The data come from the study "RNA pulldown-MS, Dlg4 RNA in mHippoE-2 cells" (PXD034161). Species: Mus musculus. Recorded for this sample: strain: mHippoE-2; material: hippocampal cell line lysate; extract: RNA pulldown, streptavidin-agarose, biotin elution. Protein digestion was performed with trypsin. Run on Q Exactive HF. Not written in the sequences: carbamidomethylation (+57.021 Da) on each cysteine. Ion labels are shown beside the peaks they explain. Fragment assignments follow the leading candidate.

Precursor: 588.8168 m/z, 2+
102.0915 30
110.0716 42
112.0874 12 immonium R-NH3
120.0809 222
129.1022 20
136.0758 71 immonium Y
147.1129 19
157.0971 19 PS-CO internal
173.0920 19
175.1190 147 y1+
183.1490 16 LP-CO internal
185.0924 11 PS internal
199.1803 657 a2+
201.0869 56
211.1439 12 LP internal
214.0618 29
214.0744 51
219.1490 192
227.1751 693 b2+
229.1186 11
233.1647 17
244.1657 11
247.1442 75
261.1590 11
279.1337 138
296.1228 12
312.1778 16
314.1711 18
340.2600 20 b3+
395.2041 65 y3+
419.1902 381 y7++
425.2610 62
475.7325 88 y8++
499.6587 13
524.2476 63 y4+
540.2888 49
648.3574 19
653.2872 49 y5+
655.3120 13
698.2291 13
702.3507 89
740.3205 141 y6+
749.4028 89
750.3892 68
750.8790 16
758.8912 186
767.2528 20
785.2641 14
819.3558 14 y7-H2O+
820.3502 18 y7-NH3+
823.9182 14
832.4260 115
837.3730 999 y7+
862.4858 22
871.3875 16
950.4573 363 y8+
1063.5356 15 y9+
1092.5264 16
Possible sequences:
1. IILPSEEGYR, probability 99%
Modified residues: none; Precursor error: +0.3 ppm; Source protein: rRNA N(6)-adenosine-methyltransferase ZCCHC4 (Zcchc4, Q8BKW4); Taxon: Mus musculus; Order not fixed by the main ion series: G8-Y9